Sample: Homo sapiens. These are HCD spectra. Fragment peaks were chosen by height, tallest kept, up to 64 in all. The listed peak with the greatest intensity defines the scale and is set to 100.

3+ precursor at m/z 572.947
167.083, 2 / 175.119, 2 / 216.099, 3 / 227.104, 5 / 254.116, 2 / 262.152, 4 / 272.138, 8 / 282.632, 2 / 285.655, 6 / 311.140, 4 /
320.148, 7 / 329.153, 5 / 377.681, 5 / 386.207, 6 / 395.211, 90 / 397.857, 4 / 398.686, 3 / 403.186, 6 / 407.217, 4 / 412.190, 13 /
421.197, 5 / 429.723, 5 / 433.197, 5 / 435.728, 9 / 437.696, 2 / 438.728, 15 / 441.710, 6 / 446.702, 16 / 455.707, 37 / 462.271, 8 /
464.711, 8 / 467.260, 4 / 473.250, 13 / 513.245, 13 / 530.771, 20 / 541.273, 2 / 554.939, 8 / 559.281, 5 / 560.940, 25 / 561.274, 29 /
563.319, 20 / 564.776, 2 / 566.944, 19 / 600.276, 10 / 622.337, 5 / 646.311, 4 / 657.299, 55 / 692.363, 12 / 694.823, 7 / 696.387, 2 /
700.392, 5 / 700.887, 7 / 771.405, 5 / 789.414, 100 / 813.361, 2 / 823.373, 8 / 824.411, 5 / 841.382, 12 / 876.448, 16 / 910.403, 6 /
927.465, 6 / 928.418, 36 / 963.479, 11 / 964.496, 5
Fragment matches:
789.414  y7
395.211  y7 2+
657.299  b7
455.707  b10-H2O 2+
928.418  b10
530.771  y10 2+
563.319  y5
566.944  precursor-H2O 3+
876.448  y8
438.728  y8 2+
513.245  b5
412.190  b9-H2O 2+
841.382  b9
692.363  y6
963.479  y9
600.276  b6
823.373  b9-H2O
462.271  y4
272.138  b2
464.711  b10 2+
320.148  b7-H2O 2+
386.207  y7-H2O 2+
910.403  b10-H2O
421.197  b9 2+
377.681  b8 2+
429.723  y8-H2O 2+
227.104  int PE
559.281  y11 2+
771.405  y7-H2O
329.153  b7 2+
262.152  y2
646.311  y13 2+
175.119  y1
Suggested sequence: RDPGSSGPSSPETSLSR
Reliability: 0.99
Explained intensity: 74% | Bonds covered: 13 of 16 | Observed mass: 1715.819 Da